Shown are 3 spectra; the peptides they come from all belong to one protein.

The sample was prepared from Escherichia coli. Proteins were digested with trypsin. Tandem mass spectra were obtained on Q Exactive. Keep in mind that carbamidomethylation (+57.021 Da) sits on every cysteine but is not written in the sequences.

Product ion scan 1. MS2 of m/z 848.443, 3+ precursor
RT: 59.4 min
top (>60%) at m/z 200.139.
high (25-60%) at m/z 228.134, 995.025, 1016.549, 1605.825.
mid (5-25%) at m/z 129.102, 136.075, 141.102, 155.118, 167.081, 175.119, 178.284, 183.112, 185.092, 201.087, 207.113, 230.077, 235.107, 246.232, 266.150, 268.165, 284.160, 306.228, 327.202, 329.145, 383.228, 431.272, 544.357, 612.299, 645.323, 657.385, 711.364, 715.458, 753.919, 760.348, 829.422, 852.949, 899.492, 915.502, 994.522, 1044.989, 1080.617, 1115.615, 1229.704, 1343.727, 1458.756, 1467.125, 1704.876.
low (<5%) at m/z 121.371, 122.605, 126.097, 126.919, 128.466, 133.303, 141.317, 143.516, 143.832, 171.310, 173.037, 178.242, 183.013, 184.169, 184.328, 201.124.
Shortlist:
  NIVNDPSVVFDDIVTNEQIQKR (confidence 0.99)
Assigned peaks: internal-PS-H2O = 167.081, y1 = 175.119, internal-VT-H2O = 183.112, internal-PS = 185.092, a2 = 200.139, internal-VT = 201.124, b2 = 228.134, internal-ND = 230.077, internal-PSV-H2O = 266.150, internal-PSV = 284.160, b3 = 327.202, internal-VND = 329.145, internal-PSVV = 383.228, y3 = 431.272, y4 = 544.357, internal-PSVVFD = 645.323, y14 2+ = 852.949, y7 = 915.502, y17 2+ = 994.522, y17 2+ 13C = 995.025, y8 = 1016.549, y9 = 1115.615, y11 = 1343.727, y12 = 1458.756, y13 = 1605.825, y14 = 1704.876

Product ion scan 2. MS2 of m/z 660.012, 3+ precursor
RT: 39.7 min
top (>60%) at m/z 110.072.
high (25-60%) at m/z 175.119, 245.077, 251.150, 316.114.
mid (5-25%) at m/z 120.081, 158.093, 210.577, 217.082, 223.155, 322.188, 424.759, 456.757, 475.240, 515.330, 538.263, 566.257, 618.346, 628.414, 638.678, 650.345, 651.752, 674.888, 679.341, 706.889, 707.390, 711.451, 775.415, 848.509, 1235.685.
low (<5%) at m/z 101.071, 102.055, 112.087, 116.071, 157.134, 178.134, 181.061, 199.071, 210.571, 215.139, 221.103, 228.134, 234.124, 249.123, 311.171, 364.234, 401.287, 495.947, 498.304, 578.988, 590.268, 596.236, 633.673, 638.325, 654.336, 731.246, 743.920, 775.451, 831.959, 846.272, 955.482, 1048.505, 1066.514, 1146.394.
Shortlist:
  DEALHLTGTQHM[+15.9949]LNLLR (confidence 0.99)
Assigned peaks: imm. Q = 101.071, imm. E = 102.055, imm. H = 110.072, imm. R-NH3 = 112.087, y1-NH3 = 158.093, y1 = 175.119, internal-LT = 215.139, a2 = 217.082, internal-LH-CO = 223.155, internal-LN = 228.134, b2 = 245.077, internal-LH = 251.150, b3 = 316.114, internal-ALH = 322.188, internal-LHL = 364.234, y3 = 401.287, y7-CH4SO 2+ = 424.759, y7 2+ = 456.757, y4-NH3 = 498.304, y4 = 515.330, a5 = 538.263, b5 = 566.257, y11-CH4SO 2+ = 618.346, y5 = 628.414, precursor-CH4SO 3+ = 638.678, y11 2+ = 650.345, precursor-NH3 3+ = 654.336, y12-CH4SO 2+ = 674.888, b6 = 679.341, y12 2+ = 706.889, y12 2+ 13C = 707.390, y6-CH4SO = 711.451, y13 2+ = 775.415, y6 = 775.451, y14 2+ = 831.959, y7-CH4SO = 848.509, b10-H2O = 1048.505, b10 = 1066.514, y11-CH4SO = 1235.685

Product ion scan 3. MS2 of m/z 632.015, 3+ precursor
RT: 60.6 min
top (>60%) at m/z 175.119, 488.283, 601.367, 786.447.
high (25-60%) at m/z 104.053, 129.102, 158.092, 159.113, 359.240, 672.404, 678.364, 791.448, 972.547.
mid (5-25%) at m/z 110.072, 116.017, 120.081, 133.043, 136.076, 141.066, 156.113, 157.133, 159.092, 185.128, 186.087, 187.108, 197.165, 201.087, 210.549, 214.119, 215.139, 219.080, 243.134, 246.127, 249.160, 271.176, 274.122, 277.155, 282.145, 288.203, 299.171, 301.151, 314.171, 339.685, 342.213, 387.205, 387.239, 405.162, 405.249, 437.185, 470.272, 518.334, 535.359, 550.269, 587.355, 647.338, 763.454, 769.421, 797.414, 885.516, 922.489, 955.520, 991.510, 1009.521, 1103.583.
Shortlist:
  KLYLCLMSVNALEAIR (confidence 0.99)
Assigned peaks: imm. M = 104.053, imm. C(cam) = 133.043, imm. Y = 136.076, internal-AL-CO = 157.133, y1-NH3 = 158.092, internal-SV-CO = 159.113, y1 = 175.119, internal-AL = 185.128, internal-NA = 186.087, internal-SV = 187.108, internal-EA = 201.087, internal-VN = 214.119, internal-LE-CO = 215.139, internal-MS = 219.080, internal-LE = 243.134, internal-LC-CO = 246.127, internal-LY-CO = 249.160, y2-NH3 = 271.176, internal-LC = 274.122, internal-LY = 277.155, y2 = 288.203, internal-NAL = 299.171, internal-SVN = 301.151, internal-ALE = 314.171, b5 2+ = 339.685, y3-NH3 = 342.213, y3 = 359.240, internal-LCL = 387.205, b3-H2O = 387.239, internal-CLM = 405.162, b3 = 405.249, internal-YLC = 437.185, y4-H2O = 470.272, y4 = 488.283, b4 = 518.334, internal-LYLC = 550.269, y5 = 601.367, b11 2+ = 647.338, y6 = 672.404, b5 = 678.364, a6 = 763.454, y7-NH3 = 769.421, y7 = 786.447, b6 = 791.448, y8 = 885.516, b7 = 922.489, y9-NH3 = 955.520, y9 = 972.547, b8-H2O = 991.510, b8 = 1009.521, y10 = 1103.583

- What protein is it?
  Ribonucleoside-diphosphate reductase 1 subunit beta (nrdB, P69925).

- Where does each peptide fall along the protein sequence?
  NIVNDPSVVFDDIVTNEQIQKR (129-150), KLYLCLMSVNALEAIR (193-208), DEALHLTGTQHMLNLLR (238-254).

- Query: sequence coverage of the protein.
  The sequence coverage is 55 of 376 residues, equal to 15%.